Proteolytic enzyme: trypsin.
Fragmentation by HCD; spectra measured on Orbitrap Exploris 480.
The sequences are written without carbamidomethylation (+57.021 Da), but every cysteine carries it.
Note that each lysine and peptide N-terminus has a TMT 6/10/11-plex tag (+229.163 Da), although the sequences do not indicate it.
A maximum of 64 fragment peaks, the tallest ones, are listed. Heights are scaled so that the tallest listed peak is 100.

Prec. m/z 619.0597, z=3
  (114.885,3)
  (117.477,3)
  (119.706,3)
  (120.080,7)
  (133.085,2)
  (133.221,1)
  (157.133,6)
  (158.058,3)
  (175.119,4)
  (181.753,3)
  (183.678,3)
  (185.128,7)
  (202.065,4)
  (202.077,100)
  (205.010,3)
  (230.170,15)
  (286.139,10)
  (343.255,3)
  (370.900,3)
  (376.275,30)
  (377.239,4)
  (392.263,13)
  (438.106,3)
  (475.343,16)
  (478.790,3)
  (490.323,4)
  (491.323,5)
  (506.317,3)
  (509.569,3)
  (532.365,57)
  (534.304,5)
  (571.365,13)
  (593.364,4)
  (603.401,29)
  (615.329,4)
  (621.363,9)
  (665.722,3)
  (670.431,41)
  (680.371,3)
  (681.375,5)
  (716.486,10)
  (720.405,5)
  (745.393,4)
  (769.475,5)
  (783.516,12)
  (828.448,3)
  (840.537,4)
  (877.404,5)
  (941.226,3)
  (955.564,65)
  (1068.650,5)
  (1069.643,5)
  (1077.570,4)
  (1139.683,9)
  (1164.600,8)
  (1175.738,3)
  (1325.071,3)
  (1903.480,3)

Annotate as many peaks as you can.
955.564 is b7 | 532.365 is y3 | 670.431 is b4 | 376.275 is y1 | 603.401 is y4 | 475.343 is y2 | 230.170 is cleaved tag | 571.365 is b3 | 783.516 is b5 | 286.139 is internal IGD | 716.486 is y5 | 1139.683 is b9 | 185.128 is internal LA | 157.133 is internal LA-CO | 1068.650 is b8 | 840.537 is b6 | 343.255 is b1

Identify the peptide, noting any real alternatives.
#1 LLDVIGDLALAGVK | 99%